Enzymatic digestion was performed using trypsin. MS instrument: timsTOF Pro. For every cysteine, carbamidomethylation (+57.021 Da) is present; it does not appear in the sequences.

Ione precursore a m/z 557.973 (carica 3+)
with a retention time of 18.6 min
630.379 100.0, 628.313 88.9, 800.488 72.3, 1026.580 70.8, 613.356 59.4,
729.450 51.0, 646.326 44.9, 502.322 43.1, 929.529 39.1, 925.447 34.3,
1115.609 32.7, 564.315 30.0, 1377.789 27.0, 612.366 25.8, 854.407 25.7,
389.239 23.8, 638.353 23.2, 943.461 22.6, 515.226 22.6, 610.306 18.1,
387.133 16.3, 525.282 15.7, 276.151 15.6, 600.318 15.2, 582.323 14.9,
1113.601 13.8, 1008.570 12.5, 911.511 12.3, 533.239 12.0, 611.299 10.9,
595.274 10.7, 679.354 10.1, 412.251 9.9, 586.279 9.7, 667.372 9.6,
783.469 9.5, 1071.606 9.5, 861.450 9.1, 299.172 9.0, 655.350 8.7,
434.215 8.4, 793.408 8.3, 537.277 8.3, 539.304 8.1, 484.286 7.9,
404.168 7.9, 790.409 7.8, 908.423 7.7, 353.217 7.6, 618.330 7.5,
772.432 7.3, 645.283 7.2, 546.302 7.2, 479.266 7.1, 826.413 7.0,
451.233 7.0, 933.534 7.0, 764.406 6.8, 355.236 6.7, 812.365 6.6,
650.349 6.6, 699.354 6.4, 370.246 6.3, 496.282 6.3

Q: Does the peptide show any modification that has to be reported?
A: Yes, oxidation on M2.

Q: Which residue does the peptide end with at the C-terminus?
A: Residue: lysine (K).

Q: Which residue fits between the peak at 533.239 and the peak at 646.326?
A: The spacing comes out at 113.087. That corresponds to leucine or isoleucine (L/I), residue mass 113.084.

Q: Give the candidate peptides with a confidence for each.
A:
1. EM(ox)QKLPEAVQLIEK, confident

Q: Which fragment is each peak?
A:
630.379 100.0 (y_5), 628.313 88.9 (b_5-H2O), 800.488 72.3 (y_7), 1026.580 70.8 (y_9), 613.356 59.4 (y_5-NH3),
729.450 51.0 (y_6), 646.326 44.9 (b_5), 502.322 43.1 (y_4), 929.529 39.1 (y_8), 925.447 34.3 (b_8-H2O),
1115.609 32.7 (?), 564.315 30.0 (?), 1377.789 27.0 (?), 612.366 25.8 (y_5-H2O), 854.407 25.7 (b_7-H2O),
389.239 23.8 (y_3), 638.353 23.2 (internal PEAVQL), 943.461 22.6 (b_8), 515.226 22.6 (b_4-H2O), 610.306 18.1 (?),
387.133 16.3 (b_3-H2O), 525.282 15.7 (?), 276.151 15.6 (y_2), 600.318 15.2 (?), 582.323 14.9 (b_5-CH4SO),
1113.601 13.8 (?), 1008.570 12.5 (y_9-H2O), 911.511 12.3 (y_8-H2O), 533.239 12.0 (b_4), 611.299 10.9 (?),
595.274 10.7 (?), 679.354 10.1 (?), 412.251 9.9 (?), 586.279 9.7 (?), 667.372 9.6 (?),
783.469 9.5 (y_7-NH3), 1071.606 9.5 (?), 861.450 9.1 (?), 299.172 9.0 (internal AVQ), 655.350 8.7 (?),
434.215 8.4 (?), 793.408 8.3 (?), 537.277 8.3 (?), 539.304 8.1 (?), 484.286 7.9 (?),
404.168 7.9 (?), 790.409 7.8 (?), 908.423 7.7 (?), 353.217 7.6 (?), 618.330 7.5 (a_5),
772.432 7.3 (?), 645.283 7.2 (?), 546.302 7.2 (?), 479.266 7.1 (?), 826.413 7.0 (?),
451.233 7.0 (?), 933.534 7.0 (?), 764.406 6.8 (?), 355.236 6.7 (internal QLI), 812.365 6.6 (?),
650.349 6.6 (?), 699.354 6.4 (?), 370.246 6.3 (internal QKL), 496.282 6.3 (?)

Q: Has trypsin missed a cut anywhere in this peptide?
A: Yes, 1: after K4.